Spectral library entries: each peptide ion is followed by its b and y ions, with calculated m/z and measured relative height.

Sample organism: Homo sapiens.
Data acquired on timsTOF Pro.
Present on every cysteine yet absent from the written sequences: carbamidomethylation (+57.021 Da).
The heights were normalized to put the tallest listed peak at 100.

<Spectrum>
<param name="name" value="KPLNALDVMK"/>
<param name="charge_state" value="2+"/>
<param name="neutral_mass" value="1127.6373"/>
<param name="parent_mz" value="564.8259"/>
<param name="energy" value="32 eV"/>
<mass>278.153 339.239 377.222 453.282 492.249 524.319 605.333 637.403 676.370 752.430 790.413 851.499 903.497 982.539 1000.550</mass>
<relInt>42 32 42 4 33 14 68 27 48 29 44 29 100 47 25</relInt>
<annotation>"y2" "b3" "y3" "b4" "y4" "b5" "y5" "b6" "y6" "b7" "y7" "b8" "y8" "b9" "y9"</annotation>
</Spectrum>

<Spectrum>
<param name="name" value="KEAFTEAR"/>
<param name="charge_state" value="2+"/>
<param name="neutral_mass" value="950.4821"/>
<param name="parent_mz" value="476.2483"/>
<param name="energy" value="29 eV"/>
<mass>246.156 375.199 476.246 476.250 623.315 694.352 777.378 823.394</mass>
<relInt>33 30 35 46 28 100 17 96</relInt>
<annotation>"y2" "y3" "y4" "b4" "y5" "y6" "b7" "y7"</annotation>
</Spectrum>

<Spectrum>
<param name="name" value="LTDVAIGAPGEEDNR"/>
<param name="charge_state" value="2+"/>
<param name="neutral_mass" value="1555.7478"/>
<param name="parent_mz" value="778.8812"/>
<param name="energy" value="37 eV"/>
<mass>330.166 404.189 429.234 500.271 533.231 662.274 670.377 741.414 816.348 887.385 895.488 944.407 1057.491 1128.528 1342.623 1443.671</mass>
<relInt>60 77 22 66 51 46 40 41 60 19 46 100 42 24 24 24</relInt>
<annotation>"b3" "y3" "b4" "b5" "y4" "y5" "b7" "b8" "y7" "y8" "b10" "y9" "y10" "y11" "y13" "y14"</annotation>
</Spectrum>

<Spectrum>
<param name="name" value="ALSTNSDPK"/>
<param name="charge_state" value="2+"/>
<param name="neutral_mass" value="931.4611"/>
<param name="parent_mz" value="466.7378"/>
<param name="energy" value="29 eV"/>
<mass>244.166 446.225 560.267 661.315 748.347 861.431</mass>
<relInt>100 63 86 66 84 39</relInt>
<annotation>"y2" "y4" "y5" "y6" "y7" "y8"</annotation>
</Spectrum>

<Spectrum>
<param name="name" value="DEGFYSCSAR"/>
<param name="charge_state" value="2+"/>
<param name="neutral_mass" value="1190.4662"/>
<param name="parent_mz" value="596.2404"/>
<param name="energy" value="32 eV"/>
<mass>245.077 302.098 449.167 493.219 580.251 743.314 890.383 947.404</mass>
<relInt>26 45 32 45 50 100 30 37</relInt>
<annotation>"b2" "b3" "b4" "y4" "y5" "y6" "y7" "y8"</annotation>
</Spectrum>

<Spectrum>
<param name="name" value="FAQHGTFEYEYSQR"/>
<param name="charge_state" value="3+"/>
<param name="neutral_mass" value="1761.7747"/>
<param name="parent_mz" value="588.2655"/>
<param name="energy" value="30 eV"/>
<mass>303.178 390.210 484.230 541.252 553.273 561.249 605.762 642.299 682.315 708.813 789.368 808.360 845.379 918.410 974.421 1081.474 1210.516</mass>
<relInt>39 78 57 7 58 16 35 31 100 31 32 28 38 45 12 20 15</relInt>
<annotation>"y2" "y3" "b4" "b5" "y4" "y8^2+" "b10^2+" "b6" "y5" "y11^2+" "b7" "y13^2+" "y6" "b8" "y7" "b9" "b10"</annotation>
</Spectrum>

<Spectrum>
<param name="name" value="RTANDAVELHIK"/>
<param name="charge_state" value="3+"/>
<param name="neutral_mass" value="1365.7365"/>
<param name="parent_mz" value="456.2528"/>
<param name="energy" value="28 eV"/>
<mass>258.156 279.635 329.193 397.256 443.236 510.340 558.263 629.300 639.382 728.369 738.451 809.488 857.411</mass>
<relInt>16 30 34 15 27 49 100 25 27 21 20 30 15</relInt>
<annotation>"b2" "b5^2+" "b3" "y3" "b4" "y4" "b5" "b6" "y5" "b7" "y6" "y7" "b8"</annotation>
</Spectrum>

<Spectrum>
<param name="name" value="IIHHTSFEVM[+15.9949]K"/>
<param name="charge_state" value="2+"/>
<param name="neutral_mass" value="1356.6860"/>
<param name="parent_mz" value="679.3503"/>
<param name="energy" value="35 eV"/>
<mass>364.234 393.217 756.360 857.407 965.484 994.466 1064.552 1131.525</mass>
<relInt>58 51 100 70 46 15 52 64</relInt>
<annotation>"b3" "y3" "y6" "y7" "b8" "y8" "b9" "y9"</annotation>
</Spectrum>

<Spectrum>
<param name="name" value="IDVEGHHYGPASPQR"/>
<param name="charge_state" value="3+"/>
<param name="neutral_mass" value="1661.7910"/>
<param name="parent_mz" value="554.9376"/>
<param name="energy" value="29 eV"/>
<mass>558.299 668.313 712.374 717.847 775.361 875.437 1008.453 1012.496</mass>
<relInt>49 91 53 6 73 13 100 45</relInt>
<annotation>"y5" "y12^2+" "y7" "y13^2+" "y14^2+" "y8" "b9" "y9"</annotation>
</Spectrum>

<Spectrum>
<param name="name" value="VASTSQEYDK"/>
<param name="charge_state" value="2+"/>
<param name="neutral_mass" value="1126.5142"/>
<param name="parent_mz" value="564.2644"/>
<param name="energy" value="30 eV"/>
<mass>425.203 554.246 769.336 870.384 957.416 1028.453</mass>
<relInt>84 31 68 59 100 57</relInt>
<annotation>"y3" "y4" "y6" "y7" "y8" "y9"</annotation>
</Spectrum>

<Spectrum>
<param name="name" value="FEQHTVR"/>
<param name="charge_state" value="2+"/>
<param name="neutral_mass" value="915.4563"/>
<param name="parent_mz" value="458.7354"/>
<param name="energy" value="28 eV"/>
<mass>375.235 512.294 542.236 640.353 769.395</mass>
<relInt>100 67 41 51 50</relInt>
<annotation>"y3" "y4" "b4" "y5" "y6"</annotation>
</Spectrum>

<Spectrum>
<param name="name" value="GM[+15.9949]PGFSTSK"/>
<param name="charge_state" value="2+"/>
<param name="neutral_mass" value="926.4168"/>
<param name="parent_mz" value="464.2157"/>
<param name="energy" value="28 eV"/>
<mass>335.193 359.138 422.225 569.293 626.314 723.367</mass>
<relInt>87 30 79 48 86 100</relInt>
<annotation>"y3" "b4" "y4" "y5" "y6" "y7"</annotation>
</Spectrum>